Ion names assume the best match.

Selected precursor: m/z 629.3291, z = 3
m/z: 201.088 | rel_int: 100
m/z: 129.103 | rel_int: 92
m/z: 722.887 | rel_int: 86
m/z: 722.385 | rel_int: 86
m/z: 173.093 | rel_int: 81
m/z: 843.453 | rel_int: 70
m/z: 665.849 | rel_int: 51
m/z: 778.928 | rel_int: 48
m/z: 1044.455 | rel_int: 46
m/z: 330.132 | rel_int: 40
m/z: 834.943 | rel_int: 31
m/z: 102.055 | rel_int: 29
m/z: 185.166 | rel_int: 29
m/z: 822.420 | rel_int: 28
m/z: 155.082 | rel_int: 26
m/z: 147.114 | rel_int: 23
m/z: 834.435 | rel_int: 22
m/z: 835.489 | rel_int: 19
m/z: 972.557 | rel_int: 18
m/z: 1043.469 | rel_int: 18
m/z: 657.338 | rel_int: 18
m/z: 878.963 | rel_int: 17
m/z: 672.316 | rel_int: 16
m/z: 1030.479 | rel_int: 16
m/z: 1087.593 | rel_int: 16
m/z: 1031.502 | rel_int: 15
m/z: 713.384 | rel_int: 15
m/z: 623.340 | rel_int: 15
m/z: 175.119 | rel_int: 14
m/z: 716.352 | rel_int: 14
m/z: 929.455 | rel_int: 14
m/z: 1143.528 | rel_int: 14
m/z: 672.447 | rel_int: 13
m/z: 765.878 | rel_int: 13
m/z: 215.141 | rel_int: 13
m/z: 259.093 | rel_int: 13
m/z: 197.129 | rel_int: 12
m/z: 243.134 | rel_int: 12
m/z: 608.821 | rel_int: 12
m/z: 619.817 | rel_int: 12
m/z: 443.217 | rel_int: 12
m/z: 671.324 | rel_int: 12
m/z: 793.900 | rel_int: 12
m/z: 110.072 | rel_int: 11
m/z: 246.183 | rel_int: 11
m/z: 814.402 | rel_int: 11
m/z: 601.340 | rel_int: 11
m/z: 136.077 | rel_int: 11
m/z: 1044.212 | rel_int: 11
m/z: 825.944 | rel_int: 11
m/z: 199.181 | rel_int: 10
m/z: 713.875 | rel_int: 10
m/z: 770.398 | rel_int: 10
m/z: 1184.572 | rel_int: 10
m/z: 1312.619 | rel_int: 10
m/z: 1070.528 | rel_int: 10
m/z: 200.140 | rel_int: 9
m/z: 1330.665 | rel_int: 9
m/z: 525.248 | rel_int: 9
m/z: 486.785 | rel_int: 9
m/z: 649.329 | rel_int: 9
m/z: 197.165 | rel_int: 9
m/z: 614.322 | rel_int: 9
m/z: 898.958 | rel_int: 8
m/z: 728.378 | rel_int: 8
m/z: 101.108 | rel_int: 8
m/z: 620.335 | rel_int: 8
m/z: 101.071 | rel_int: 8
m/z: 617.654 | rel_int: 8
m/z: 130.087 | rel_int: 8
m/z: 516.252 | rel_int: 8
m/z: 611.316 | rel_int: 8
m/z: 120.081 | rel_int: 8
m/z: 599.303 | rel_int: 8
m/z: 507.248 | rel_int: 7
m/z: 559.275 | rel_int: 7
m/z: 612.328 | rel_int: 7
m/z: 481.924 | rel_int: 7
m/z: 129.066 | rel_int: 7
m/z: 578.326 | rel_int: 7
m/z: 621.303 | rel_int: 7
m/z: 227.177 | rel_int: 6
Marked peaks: 101.071 imm. Q, 101.108 imm. K, 102.055 imm. E, 110.072 imm. H, 129.103 y1-H2O, 130.087 y1-NH3, 136.077 imm. Y, 147.114 y1, 173.093 a2, 199.181 internal IL-CO, 201.088 b2, 215.141 internal EI-CO, 227.177 internal IL, 243.134 internal EI, 246.183 y2, 259.093 internal EE, 330.132 b3, 443.217 b4, 486.785 y8++, 608.821 y10++, 657.338 y11-NH3++, 665.849 y11++, 672.447 y6, 713.384 y12-H2O++, 713.875 y12-NH3++, 722.385 y12++, 722.887 y12++ 13C, 778.928 y13++, 834.435 y14-H2O++, 834.943 y14-NH3++, 843.453 y14++, 898.958 y15-H2O++, 972.557 y8, 1087.593 y9, 1330.665 y11
Candidate: AEEILNEDHYGLQKVK
Certainty: 0.99
Precursor error: +3.9 ppm
Share of listed intensity explained: 63%
Bond coverage: 10 of 15
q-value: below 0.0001
Source protein: Lon protease (lon, A0A8S0WDQ5)
Position in protein: 313-328
Measured neutral mass: 1884.965 Da

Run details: This one is from Acididesulfobacillus acetoxydans. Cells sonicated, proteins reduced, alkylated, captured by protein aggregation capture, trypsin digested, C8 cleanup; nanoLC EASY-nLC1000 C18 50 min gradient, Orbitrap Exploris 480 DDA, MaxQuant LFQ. Recorded for this sample: strain: DSM 29876; material: cells; medium: anoxic basal medium with glycerol and yeast extract; time: mid-exponential phase; treatment: nitrate as electron acceptor (20 mM nitrate). Digestion of the proteins employed trypsin. The spectra come from Orbitrap Exploris 480, and fragmentation was by HCD.